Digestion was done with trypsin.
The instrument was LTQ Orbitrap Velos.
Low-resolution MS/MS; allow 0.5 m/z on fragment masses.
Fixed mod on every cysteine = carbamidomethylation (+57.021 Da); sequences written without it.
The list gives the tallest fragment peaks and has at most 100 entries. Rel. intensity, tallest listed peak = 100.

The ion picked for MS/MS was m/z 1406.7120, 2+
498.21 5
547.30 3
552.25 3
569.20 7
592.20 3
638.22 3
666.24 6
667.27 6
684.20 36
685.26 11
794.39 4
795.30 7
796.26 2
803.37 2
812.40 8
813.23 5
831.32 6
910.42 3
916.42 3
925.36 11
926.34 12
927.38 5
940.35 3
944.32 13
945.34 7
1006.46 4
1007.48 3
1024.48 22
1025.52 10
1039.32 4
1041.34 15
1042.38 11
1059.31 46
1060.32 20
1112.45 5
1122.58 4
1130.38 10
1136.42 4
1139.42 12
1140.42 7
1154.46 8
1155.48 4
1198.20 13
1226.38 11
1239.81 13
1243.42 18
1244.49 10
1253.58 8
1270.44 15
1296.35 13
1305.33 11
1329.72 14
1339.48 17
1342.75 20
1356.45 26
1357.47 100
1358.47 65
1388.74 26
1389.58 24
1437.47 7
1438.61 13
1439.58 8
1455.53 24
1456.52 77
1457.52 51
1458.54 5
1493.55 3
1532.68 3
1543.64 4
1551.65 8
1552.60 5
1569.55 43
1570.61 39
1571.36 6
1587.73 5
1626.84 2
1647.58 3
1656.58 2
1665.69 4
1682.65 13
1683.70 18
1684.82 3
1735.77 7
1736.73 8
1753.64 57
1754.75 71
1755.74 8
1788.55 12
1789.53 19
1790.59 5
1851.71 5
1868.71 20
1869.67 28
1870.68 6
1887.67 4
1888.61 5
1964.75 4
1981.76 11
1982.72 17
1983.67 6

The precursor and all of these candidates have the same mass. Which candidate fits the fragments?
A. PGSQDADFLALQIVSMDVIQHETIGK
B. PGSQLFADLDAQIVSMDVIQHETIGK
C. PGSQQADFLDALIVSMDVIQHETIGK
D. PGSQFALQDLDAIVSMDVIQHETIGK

C
Ion matches (b and y): 19 for A, 19 for B, 29 for C and 23 for D.

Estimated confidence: secure
Fragment annotation: b6+ (569.20); y6+ (684.20); y6+ iso1 (685.26); y7-NH3+ (795.30); y7-NH3+ iso1 (796.26); y8+ (925.36); b9-H2O+ (926.34); b9-H2O+ iso1 (927.38); b9+ (944.32); b9+ iso1 (945.34); y9-H2O+ (1006.46); y9+ (1024.48); y9+ iso1 (1025.52); b10-H2O+ (1041.34); b10-H2O+ iso1 (1042.38); b10+ (1059.31); b10+ iso1 (1060.32); b11-H2O+ (1112.45); b11+ (1130.38); y10+ (1139.42); y10+ iso1 (1140.42); b12-NH3+ (1226.38); b12+ (1243.42); b12+ iso1 (1244.49); y11+ (1270.44); y24++ (1329.72); b13-NH3+ or y12-H2O+ (1339.48); b13+ (1356.45); y12+ (1357.47); y12+ iso1 (1358.47); b14-H2O+ (1437.47); b14-NH3+ or y13-H2O+ (1438.61); b14+ (1455.53); y13+ (1456.52); y13+ iso1 (1457.52); y14-H2O+ (1551.65); y14+ (1569.55); y14+ iso1 (1570.61); b16-NH3+ (1656.58); y15-NH3+ (1665.69); y15+ (1682.65); y16-H2O+ (1735.77); y16+ (1753.64); y16+ iso1 (1754.75); b17+ (1788.55); y17-NH3+ (1851.71); y17+ (1868.71); b18-H2O+ (1869.67); b18+ (1887.67); b18+ iso1 (1888.61); y18-NH3+ (1964.75); y18+ (1981.76); b19-H2O+ (1982.72); b19-H2O+ iso1 (1983.67)